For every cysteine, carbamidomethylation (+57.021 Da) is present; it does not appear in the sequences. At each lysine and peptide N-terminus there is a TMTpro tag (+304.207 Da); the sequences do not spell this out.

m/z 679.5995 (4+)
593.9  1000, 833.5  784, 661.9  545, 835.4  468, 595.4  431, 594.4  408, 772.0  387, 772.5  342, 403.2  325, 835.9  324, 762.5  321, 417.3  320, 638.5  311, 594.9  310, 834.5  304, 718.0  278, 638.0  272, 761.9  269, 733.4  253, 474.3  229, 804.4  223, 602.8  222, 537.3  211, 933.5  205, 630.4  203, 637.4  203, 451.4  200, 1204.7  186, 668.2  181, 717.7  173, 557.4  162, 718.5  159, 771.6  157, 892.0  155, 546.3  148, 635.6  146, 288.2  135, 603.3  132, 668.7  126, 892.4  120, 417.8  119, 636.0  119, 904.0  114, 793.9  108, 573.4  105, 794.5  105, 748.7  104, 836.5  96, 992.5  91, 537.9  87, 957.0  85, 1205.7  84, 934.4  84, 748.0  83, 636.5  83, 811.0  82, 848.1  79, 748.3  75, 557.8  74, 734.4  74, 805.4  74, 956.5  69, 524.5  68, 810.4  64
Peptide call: SRGPYAALSDAEFIEACVADLR
Assignment confidence: 0.90
Elemental formula: C112[13C]7H188N30[15N]2O38S | Precursor mass error: +1.1 ppm | Cleavages seen: 9 of 21 | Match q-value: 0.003 | Protein: alanine--glyoxylate transaminase (KY5_6702, A0A291QIU6) | Residues: 170-191 | Protein's organism: Streptomyces formicae | Order not shown by the fragments: S1-E12, L21-R22
Peak labels:
m/z 288.2: y2
m/z 403.2: y3
m/z 474.3: y4
m/z 573.4: y5
m/z 733.4: y6
m/z 804.4: y7
m/z 933.5: y8
m/z 761.9: b12++
m/z 835.4: b13++
m/z 892.0: b14++
m/z 956.5: b15++
m/z 992.5: b16++
m/z 661.9: y11++ or b10++
m/z 734.4: y6 iso1
m/z 805.4: y7 iso1
m/z 934.4: y8 iso1

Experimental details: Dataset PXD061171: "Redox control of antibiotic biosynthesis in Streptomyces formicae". Sample source (organism): Streptomyces formicae. Proteins were cut into peptides with trypsin. Fragment spectra were generated by CID and measured on Orbitrap Eclipse. Low-resolution MS/MS; allow 0.5 m/z on fragment masses.